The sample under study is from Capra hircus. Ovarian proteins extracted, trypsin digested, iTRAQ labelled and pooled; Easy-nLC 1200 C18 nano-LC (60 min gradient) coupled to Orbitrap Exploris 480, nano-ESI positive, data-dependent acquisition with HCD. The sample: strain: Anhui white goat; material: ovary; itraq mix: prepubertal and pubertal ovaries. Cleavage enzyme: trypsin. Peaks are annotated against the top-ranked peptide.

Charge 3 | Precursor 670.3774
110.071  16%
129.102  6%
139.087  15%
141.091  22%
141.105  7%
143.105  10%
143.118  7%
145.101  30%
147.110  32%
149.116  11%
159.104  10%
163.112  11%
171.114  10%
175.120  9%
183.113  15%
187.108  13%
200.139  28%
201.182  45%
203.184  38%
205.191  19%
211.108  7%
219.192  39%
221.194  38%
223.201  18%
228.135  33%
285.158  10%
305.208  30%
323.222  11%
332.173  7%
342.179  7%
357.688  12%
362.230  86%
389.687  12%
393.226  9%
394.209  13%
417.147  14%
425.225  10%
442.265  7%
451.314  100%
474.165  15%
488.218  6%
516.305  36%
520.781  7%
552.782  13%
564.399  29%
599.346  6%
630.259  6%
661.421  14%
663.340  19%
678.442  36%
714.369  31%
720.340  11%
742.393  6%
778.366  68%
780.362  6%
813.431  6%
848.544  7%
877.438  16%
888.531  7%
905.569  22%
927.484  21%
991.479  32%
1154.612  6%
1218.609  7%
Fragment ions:
y1: 451.314
y2: 564.399
y3: 678.442
y5: 848.544
y6: 905.569
b1: 362.230
b3: 516.305
b4: 663.340
b5: 778.366
b6: 877.438
b7: 991.479
b10: 1218.609
y3-NH3: 661.421
y6-NH3: 888.531
b4-CH4SO: 599.346
b5-CH4SO: 714.369
b6-CH4SO: 813.431
b7-CH4SO: 927.484
b10-CH4SO: 1154.612
int. LGG: 228.135
Putative IDs:
#1 [+304.2054]-GPGM[+15.9949]DVNLGGLNLK[+304.2054]	0.99
Modifications: an iTRAQ 8-plex tag on the N-terminus, oxidation on M4 and an iTRAQ 8-plex tag on K14 | Formula: C73[13C]14H149N23[15N]2O26S | Monoisotopic mass: 2008.1237 Da | Mass error: -6.6 ppm | Share of listed intensity explained: 47% | Backbone bonds with an ion: 12 of 13 | Source protein: AHNAK nucleoprotein (AHNAK, A0A452EQ10) | Organism: Capra hircus | Observed mass: 2008.110 Da | Residues the ladder does not order: P2-G3